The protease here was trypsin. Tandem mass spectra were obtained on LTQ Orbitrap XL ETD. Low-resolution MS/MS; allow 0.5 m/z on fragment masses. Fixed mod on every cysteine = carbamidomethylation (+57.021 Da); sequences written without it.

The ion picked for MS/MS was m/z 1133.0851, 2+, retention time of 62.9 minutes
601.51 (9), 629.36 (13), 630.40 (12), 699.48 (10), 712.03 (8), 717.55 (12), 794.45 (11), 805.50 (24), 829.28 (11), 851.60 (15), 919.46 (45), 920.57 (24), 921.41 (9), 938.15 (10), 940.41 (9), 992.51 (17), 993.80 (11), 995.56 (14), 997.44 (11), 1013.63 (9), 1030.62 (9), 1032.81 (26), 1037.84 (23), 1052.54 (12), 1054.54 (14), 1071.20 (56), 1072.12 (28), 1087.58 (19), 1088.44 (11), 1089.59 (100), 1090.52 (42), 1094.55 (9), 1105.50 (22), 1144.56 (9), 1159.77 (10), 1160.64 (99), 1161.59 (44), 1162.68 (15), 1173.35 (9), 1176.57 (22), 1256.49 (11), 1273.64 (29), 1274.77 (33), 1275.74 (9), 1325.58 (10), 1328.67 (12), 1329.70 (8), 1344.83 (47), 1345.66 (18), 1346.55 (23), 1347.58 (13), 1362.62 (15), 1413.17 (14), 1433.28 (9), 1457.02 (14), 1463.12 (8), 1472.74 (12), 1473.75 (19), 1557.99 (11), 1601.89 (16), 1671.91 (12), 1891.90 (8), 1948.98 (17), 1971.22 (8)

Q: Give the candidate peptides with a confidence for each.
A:
1. FQSGSSAQQAIAGLNGFNILNK 99%

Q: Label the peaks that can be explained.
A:
y5	601.51
y7	805.50
y8	919.46
y9	1032.81
y10	1089.59
y11	1160.64
y12	1273.64
y13	1344.83
y14	1472.74
y16	1671.91
y20^2	995.56
b10	992.51
b11	1105.50
b12	1176.57
b14	1346.55
b19	1891.90
b11-18	1087.58
b14-18	1328.67
y8 M+1	920.57
b11-18 M+1	1088.44
y10 M+1	1090.52
y11 M+1	1161.59
b14-18 M+1	1329.70
y13 M+1	1345.66
b14 M+1	1347.58